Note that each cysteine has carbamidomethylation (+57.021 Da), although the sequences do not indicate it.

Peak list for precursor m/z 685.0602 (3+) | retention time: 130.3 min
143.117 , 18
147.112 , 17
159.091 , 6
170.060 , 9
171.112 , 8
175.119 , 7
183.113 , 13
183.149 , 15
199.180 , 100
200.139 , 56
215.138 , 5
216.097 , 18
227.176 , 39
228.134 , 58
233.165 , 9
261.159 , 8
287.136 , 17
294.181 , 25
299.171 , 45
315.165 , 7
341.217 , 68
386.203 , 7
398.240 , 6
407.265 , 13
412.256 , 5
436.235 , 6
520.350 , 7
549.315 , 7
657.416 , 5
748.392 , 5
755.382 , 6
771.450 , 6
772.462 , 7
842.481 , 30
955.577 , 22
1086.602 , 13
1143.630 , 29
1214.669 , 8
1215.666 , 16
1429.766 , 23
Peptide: LINIAVSGAAGMIANHLLFK (high)
Modifications: none | Monoisotopic mass: 2052.1554 Da | Error: +1.6 ppm | Share of listed intensity explained: 86% | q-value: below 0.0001
Identified fragments: a2 at 199.18 | b3 at 341.22 | int. IN at 228.13 | int. IN-28 at 200.14 | int. NIA at 299.17 | b2 at 227.18 | y7 at 842.48 | y10 at 1143.63 | y2 at 294.18 | y14 at 1429.77 | y8 at 955.58 | int. AV-28 at 143.12 | int. SGA at 216.10 | y1 at 147.11 | int. SGAA at 287.14 | y3 at 407.27 | y9 at 1086.60 | int. LF-28 at 233.17 | int. AV at 171.11 | y11 at 1214.67 | int. LF at 261.16 | y4 at 520.35 | int. AVSG at 315.17 | int. NIAV at 398.24 | y6 at 771.45 | int. INIA at 412.26 | y5 at 657.42

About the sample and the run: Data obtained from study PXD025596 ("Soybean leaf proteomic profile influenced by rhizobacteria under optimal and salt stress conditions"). The sample comes from Glycine max. Sample conditions: material: leaf; setting: growth chamber, vermiculite; time: 28 days after planting. Peptides were generated by digestion with trypsin. MS/MS acquired on Q Exactive HF.